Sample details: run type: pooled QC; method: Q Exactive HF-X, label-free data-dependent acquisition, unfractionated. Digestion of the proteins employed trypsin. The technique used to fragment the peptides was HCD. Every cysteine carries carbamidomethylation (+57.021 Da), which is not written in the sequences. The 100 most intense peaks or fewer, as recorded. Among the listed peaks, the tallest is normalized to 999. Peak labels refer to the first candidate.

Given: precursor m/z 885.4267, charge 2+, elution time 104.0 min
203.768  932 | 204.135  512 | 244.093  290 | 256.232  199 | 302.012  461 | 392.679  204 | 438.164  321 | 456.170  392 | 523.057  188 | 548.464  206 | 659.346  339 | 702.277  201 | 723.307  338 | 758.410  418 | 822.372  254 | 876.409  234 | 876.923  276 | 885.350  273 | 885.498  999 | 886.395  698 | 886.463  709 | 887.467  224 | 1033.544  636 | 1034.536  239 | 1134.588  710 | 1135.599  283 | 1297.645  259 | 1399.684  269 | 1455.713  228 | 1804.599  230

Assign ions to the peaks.
1134.588 -> y10, 1033.544 -> y9, 204.135 -> y2, 758.410 -> y7, 456.170 -> b5-NH3, 659.346 -> y6, 244.093 -> b2, 1135.599 -> y10 13C, 876.923 -> prec-NH3 2+, 1297.645 -> y11, 876.409 -> prec-H2O 2+, 1455.713 -> y13

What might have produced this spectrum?
QDAGTYTFQVQNNVGK
Estimated confidence: 99%

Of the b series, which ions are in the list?
b2.

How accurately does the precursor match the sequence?
Calculation gives m/z 885.4263, hence an error of +0.5 ppm.

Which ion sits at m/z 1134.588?
What appears at m/z 1134.588 is y10, namely the last 10 residues (TFQVQNNVGK), charge 1+.